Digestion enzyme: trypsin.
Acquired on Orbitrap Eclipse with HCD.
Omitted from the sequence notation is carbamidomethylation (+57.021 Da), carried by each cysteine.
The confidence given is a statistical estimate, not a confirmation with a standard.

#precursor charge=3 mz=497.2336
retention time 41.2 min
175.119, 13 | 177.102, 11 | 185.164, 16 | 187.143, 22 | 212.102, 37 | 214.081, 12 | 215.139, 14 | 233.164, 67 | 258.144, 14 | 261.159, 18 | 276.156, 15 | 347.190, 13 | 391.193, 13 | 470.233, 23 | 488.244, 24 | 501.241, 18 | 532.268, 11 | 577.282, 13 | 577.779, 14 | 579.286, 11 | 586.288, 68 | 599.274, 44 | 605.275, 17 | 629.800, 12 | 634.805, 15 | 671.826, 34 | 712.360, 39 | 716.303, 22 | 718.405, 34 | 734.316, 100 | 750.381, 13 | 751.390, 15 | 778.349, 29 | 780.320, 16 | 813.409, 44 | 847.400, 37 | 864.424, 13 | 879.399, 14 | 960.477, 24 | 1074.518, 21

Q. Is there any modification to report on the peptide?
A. No.

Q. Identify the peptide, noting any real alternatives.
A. GSSSPNFTLEGHEK, confident, 99%

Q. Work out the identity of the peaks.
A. y2 = 276.156; y4 = 470.233; y5 = 599.274; y6 = 712.360; y7 = 813.409; y8 = 960.477; y9 = 1074.518; y10^2 = 586.288; y11^2 = 629.800; y2-H2O = 258.144; y10-H2O^2 = 577.282; y10-NH3^2 = 577.779; b3-H2O = 214.081